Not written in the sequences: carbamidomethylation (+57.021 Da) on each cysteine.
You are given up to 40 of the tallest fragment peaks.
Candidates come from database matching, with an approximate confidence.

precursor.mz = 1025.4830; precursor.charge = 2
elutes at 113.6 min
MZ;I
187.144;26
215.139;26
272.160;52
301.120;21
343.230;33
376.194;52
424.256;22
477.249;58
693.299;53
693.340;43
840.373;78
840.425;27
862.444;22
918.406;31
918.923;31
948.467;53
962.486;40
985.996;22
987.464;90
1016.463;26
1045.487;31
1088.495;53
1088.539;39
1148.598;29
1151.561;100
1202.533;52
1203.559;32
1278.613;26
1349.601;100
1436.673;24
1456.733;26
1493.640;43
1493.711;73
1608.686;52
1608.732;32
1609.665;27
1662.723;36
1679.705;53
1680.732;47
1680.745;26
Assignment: TIGVADGSFNTFFSETGSGR (almost certain)
Modified residues: none
Calculated mass: 2048.9439 Da
Error: +3.7 ppm
Matched intensity: 53%
Neutral mass: 2048.951 Da
Order not fixed by the main ion series: T1-I2, F13-E15, G17-R20
Fragment assignments: y4 at 376.194, y5 at 477.249, y8 at 840.373, y9 at 987.464, y10 at 1088.495, y11 at 1202.533, y12 at 1349.601, y13 at 1436.673, y14 at 1493.640, y15 at 1608.686, y16 at 1679.705, y18^2 at 918.406, b2 at 215.139, b3 at 272.160, y16-NH3 at 1662.723, b5-H2O at 424.256, b11-H2O at 1045.487, a2 at 187.144, p-H2O^2 at 1016.463

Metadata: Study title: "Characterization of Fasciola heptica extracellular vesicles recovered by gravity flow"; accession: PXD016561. organism=Fasciola hepatica. Sample details: material: extracellular vesicles from excretory-secretory products; time: adult stage, 5 h culture; extract: gravity flow dialysis isolation. Cleavage enzyme: trypsin.